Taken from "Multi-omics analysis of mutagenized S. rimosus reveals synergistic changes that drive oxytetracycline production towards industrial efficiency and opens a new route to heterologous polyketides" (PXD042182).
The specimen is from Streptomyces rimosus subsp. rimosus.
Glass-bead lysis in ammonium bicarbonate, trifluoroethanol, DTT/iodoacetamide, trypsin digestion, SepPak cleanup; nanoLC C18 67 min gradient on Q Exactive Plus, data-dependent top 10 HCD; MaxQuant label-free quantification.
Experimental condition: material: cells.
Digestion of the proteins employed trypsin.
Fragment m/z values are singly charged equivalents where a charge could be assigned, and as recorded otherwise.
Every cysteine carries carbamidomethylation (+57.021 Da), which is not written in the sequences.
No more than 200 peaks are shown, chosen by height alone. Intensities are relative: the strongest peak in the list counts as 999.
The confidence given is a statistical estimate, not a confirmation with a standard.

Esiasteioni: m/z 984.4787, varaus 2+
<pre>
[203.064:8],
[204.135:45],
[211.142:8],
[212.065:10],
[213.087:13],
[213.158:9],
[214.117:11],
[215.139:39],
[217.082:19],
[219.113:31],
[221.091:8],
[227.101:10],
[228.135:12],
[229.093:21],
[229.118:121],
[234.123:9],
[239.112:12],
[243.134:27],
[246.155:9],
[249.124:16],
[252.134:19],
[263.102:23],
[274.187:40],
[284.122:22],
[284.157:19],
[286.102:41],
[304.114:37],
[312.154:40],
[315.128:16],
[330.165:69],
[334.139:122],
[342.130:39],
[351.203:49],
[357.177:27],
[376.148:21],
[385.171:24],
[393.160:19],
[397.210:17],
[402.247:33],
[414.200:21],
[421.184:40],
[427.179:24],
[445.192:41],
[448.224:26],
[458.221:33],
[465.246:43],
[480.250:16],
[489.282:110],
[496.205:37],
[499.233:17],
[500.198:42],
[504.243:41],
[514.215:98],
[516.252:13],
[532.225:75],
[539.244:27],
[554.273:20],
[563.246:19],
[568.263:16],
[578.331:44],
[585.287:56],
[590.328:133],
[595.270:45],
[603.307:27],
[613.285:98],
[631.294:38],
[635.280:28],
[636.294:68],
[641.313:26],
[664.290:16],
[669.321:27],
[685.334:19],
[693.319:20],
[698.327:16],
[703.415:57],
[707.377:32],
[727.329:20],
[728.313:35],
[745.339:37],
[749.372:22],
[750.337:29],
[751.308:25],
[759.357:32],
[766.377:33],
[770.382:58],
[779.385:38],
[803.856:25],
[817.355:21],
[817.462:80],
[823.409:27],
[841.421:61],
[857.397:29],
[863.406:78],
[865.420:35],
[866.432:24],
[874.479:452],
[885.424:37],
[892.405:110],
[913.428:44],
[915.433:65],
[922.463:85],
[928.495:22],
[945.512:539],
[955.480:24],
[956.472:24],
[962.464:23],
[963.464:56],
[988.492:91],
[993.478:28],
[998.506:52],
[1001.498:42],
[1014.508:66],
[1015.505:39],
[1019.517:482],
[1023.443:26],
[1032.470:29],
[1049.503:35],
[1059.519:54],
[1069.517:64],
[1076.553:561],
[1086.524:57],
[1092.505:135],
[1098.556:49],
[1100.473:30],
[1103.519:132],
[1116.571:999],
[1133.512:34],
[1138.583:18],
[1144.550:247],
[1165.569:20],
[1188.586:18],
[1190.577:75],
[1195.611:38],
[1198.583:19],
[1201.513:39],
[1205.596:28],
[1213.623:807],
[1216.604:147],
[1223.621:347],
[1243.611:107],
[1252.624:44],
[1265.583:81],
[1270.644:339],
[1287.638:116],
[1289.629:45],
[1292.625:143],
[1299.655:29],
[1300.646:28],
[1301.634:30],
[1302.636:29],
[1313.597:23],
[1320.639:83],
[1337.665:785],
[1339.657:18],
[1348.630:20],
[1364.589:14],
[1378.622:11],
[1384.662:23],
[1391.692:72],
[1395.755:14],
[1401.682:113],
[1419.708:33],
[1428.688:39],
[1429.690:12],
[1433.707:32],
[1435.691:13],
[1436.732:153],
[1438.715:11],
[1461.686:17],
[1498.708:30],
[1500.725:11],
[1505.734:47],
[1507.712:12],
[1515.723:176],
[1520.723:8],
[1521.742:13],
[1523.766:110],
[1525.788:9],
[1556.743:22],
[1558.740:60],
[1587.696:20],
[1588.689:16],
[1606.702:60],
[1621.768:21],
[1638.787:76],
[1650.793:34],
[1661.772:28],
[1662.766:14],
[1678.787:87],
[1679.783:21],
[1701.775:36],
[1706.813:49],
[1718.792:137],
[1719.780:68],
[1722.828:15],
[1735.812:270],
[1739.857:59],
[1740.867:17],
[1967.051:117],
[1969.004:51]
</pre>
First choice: DLTDSVNFMAGNLTSQVR (almost certain, 99%)
Modified residues: none
Chemical formula: C82H134N24O30S
Precursor mass error: +0.5 ppm
Share of listed intensity explained: 35%
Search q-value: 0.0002
Precursor neutral mass: 1966.943 Da
Residues the ladder does not order: D1-L2, V17-R18
Fragment assignments:
y12: 1337.665
y10: 1076.553
y9: 945.512
y8: 874.479
y11: 1223.621
y13: 1436.732
y5: 590.328
b2: 229.118
b8: 892.405
y4: 489.282
y14: 1523.766
b5-H2O: 514.215
b6-H2O: 613.285
y12-NH3: 1320.639
y7: 817.462
y15: 1638.787
b5: 532.225
b3: 330.165
y16: 1739.857
y6: 703.415
y10-NH3: 1059.519
b4: 445.192
int TDS-H2O: 286.102
y2: 274.187
b3-H2O: 312.154
b6: 631.294
int TDS: 304.114
b7: 745.339
b7-NH3: 728.313
y3: 402.247
y13-NH3: 1419.708
y11-H2O^2+: 603.307
b9: 1023.443
b4-H2O: 427.179
y9-NH3: 928.495
y15-NH3: 1621.768
b7-H2O: 727.329
int NFM: 393.160
y16 13C: 1740.867
b14-H2O: 1461.686
y16-NH3: 1722.828
b13: 1378.622